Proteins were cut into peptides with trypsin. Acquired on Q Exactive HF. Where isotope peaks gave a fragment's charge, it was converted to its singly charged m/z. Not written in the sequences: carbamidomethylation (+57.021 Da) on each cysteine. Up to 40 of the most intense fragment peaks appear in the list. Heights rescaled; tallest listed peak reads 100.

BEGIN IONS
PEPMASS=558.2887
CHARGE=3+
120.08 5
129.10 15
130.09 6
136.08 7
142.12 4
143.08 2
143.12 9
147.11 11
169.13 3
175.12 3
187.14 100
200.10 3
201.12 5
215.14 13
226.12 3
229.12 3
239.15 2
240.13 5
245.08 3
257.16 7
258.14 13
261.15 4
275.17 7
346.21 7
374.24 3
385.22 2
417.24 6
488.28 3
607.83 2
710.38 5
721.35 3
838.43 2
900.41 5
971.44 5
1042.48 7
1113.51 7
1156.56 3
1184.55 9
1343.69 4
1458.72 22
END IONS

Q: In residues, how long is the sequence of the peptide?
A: It contains 16 residues.

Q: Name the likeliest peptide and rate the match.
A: TLDEVRAEAEAAAAQK (confidence 99%)

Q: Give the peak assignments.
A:
y1-H2O 129.10
y1-NH3 130.09
int. AA 143.08
y1 147.11
a2 187.14
int. AQ 200.10
int. LD-CO 201.12
b2 215.14
int. LD 229.12
int. DE 245.08
y2-H2O 257.16
y2-NH3 258.14
y2 275.17
y3 346.21
int. EVR 385.22
y4 417.24
y5 488.28
y12++ 607.83
y14-NH3++ 721.35
y13 1343.69
y14 1458.72

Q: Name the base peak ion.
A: m/z 187.14 is labelled a2, which refers to the first 2 residues (TL), charge 1+, minus CO.